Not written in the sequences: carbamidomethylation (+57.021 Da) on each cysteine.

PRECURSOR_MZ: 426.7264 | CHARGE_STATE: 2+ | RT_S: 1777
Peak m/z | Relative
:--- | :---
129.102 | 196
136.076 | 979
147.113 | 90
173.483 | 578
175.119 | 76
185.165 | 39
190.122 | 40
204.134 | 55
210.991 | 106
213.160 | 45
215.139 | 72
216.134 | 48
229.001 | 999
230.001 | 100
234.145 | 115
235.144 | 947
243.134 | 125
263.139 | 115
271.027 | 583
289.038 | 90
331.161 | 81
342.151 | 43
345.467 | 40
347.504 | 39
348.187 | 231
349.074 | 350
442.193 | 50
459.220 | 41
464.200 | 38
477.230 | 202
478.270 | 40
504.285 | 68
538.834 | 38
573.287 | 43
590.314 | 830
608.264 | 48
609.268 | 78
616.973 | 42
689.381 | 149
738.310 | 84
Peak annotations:
- y1+ +K, 147.113
- y2+ +S, 234.145
- y3+ +N, 348.187
- y4+ +E, 477.230
- y5+ +L, 590.314
- y6+ +V, 689.381
- b2+ +YV, 263.139
- y1-H2O+, 129.102
- y2-H2O+, 216.134
- y3-NH3+, 331.161
- y4-H2O+, 459.220
- y5-NH3+, 573.287
- a2+, 235.144
- int. VL-CO, 185.165
- int. VL, 213.160
- int. LE-CO, 215.139
- int. LE, 243.134
- immonium Y, 136.076
Interpretation: YVLENSK
Assignment confidence: 99%
Other candidates: none found
PTMs: none
Formula: C38H61N9O13
Monoisotopic mass: 851.4389 Da
Precursor error: -0.7 ppm
Cleavages seen: 6 of 6
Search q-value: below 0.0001
Source protein: CobW/HypB/UreG nucleotide-binding domain-containing protein (CHLRE_09g407016v5, A0A2K3DFB7)
Residues: 26-32
Protein's organism: Chlamydomonas reinhardtii
Neutral mass: 851.438 Da

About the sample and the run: The sample material stems from Chlamydomonas reinhardtii. Recorded for this sample: material: soluble secretome of mating gametes; extract: SDS-PAGE gel slice, tryptic digest. The digesting enzyme was trypsin. Tandem mass spectra were obtained on Orbitrap Fusion by means of HCD fragmentation.